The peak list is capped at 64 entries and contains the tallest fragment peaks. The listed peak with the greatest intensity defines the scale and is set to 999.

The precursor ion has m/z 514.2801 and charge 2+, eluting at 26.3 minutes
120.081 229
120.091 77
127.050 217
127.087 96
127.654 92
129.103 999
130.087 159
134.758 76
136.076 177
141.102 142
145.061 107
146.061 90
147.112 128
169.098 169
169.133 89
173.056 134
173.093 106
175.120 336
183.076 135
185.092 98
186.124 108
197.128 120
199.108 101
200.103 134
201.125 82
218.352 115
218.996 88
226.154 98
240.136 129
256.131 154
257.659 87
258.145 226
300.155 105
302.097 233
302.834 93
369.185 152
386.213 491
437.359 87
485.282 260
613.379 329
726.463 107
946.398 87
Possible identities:
  GDELKVPNR, secure
PTMs: none; Monoisotopic mass: 1026.5458 Da; Precursor error: -0.2 ppm; Share of listed intensity explained: 31%; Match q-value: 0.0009; Cleavage: one end was not made by the enzyme
Peak labels:
| m/z | ion |
|---|---|
| 175.120 | y1 |
| 386.213 | y3 |
| 485.282 | y4 |
| 613.379 | y5 |
| 726.463 | y6 |
| 173.056 | b2 |
| 302.097 | b3 |
| 369.185 | y3-NH3 |
| 145.061 | a2 |

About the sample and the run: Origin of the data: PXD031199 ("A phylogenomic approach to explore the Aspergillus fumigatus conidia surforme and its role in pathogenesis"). Sample conditions: material: conidial surface peptides (trypsin shaving); medium: potato dextrose agar. Digestion enzyme: trypsin. Mass spectrometer: Q Exactive HF.